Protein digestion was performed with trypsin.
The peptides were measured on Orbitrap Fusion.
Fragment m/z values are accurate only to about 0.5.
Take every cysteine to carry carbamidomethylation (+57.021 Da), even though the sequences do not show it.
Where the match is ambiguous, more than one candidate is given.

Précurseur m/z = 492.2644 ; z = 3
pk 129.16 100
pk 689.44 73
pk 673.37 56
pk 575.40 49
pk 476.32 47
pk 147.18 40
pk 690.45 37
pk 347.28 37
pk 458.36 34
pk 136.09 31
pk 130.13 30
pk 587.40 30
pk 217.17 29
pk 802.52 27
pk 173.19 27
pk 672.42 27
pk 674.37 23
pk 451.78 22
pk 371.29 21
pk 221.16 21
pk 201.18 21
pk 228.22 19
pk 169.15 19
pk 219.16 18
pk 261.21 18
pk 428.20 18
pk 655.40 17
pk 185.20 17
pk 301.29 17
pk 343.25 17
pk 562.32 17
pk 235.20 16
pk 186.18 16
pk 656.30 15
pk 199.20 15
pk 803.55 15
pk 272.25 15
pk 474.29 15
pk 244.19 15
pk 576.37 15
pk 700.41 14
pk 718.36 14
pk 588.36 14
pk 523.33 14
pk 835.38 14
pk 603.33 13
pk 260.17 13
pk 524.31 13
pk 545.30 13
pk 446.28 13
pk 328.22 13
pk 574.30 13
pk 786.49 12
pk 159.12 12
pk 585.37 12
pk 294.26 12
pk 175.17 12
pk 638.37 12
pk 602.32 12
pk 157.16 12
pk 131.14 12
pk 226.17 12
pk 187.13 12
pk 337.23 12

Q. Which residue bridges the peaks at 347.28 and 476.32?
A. They sit 129.04 apart, and that matches glutamate (E) (residue mass 129.04).

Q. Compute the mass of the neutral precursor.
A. 1473.771 Da, where the mass equals 3 times (m/z − 1.00728).

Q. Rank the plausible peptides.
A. VKDDSQLNVESLK - 99%

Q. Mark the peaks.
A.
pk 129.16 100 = y1-18
pk 689.44 73 = y6
pk 673.37 56 = b6
pk 575.40 49 = y5
pk 476.32 47 = y4
pk 147.18 40 = y1
pk 690.45 37 = y6 iso1
pk 347.28 37 = y3
pk 458.36 34 = b4
pk 136.09 31 = n/a
pk 130.13 30 = n/a
pk 587.40 30 = n/a
pk 217.17 29 = n/a
pk 802.52 27 = y7
pk 173.19 27 = n/a
pk 672.42 27 = n/a
pk 674.37 23 = b6 iso1
pk 451.78 22 = n/a
pk 371.29 21 = n/a
pk 221.16 21 = n/a
pk 201.18 21 = n/a
pk 228.22 19 = b2
pk 169.15 19 = n/a
pk 219.16 18 = n/a
pk 261.21 18 = n/a
pk 428.20 18 = n/a
pk 655.40 17 = b6-18
pk 185.20 17 = n/a
pk 301.29 17 = n/a
pk 343.25 17 = b3
pk 562.32 17 = n/a
pk 235.20 16 = n/a
pk 186.18 16 = n/a
pk 656.30 15 = n/a
pk 199.20 15 = n/a
pk 803.55 15 = y7 iso1
pk 272.25 15 = n/a
pk 474.29 15 = n/a
pk 244.19 15 = n/a
pk 576.37 15 = y5 iso1
pk 700.41 14 = n/a
pk 718.36 14 = n/a
pk 588.36 14 = n/a
pk 523.33 14 = n/a
pk 835.38 14 = n/a
pk 603.33 13 = n/a
pk 260.17 13 = y2
pk 524.31 13 = n/a
pk 545.30 13 = b5
pk 446.28 13 = n/a
pk 328.22 13 = n/a
pk 574.30 13 = n/a
pk 786.49 12 = b7
pk 159.12 12 = n/a
pk 585.37 12 = n/a
pk 294.26 12 = n/a
pk 175.17 12 = n/a
pk 638.37 12 = n/a
pk 602.32 12 = n/a
pk 157.16 12 = n/a
pk 131.14 12 = n/a
pk 226.17 12 = n/a
pk 187.13 12 = n/a
pk 337.23 12 = b6(2+)

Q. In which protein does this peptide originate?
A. pyruvate, phosphate dikinase (Nmar_0951, A9A2D6), residues 167 to 179.

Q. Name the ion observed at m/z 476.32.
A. The signal at m/z 476.32 corresponds to y4, namely the last 4 residues (ESLK), charge 1+.

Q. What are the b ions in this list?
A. b2, b3, b4, b5, b6 and b7.